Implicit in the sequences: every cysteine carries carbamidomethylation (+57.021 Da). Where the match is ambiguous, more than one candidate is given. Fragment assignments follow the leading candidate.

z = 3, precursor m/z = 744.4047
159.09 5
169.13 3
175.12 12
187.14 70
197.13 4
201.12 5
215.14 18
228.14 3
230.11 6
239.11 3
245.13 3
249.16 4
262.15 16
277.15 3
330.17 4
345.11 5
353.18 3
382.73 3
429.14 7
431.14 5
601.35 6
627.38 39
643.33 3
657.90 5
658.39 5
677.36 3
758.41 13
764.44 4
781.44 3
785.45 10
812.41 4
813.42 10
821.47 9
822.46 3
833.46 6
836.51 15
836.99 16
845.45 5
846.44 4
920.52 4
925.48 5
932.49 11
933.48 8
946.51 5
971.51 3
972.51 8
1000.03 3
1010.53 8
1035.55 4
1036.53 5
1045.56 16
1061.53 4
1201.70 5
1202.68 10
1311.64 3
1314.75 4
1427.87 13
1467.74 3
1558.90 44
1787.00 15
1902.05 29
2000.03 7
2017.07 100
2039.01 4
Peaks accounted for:
  175.12 y1
  197.13 a2
  382.73 y6^2
  627.38 y5
  643.33 y11^2
  677.36 b6
  758.41 b7-18
  764.44 y6
  821.47 y7
  833.46 b8
  920.52 y8
  1035.55 y9
  1311.64 b12
  1467.74 b14
Call: (-17.03)-QLLTHTVGLSYDVGHPLLER
Chance of being right: 90%
Calculated mass: 2230.1746 Da | Mass error: +7.9 ppm | Backbone bonds with an ion: 9 of 19 | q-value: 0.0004 | Protein: Beta-lactamase-related domain-containing protein (SMACR_05655, A0A8S8ZLG5) | Precursor neutral mass: 2230.192 Da

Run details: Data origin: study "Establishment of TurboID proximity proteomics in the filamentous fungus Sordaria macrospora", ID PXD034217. The sample was prepared from Sordaria macrospora. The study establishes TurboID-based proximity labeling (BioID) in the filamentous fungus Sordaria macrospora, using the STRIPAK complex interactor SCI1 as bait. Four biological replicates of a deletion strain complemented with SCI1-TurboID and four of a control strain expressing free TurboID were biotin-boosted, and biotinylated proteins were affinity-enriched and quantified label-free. Recorded for this sample: material: mycelium; medium: Sordaria Westergaard's medium with 50 nM biotin and 40 mg/L arginine; time: 4 days growth; treatment: biotin boost 10 µM, 30 min; extract: biotin affinity purification (Strep-Tactin). Proteolytic enzyme: trypsin. The peptides were measured on Q Exactive HF. The software merged each recognised isotope cluster into one peak at charge 1.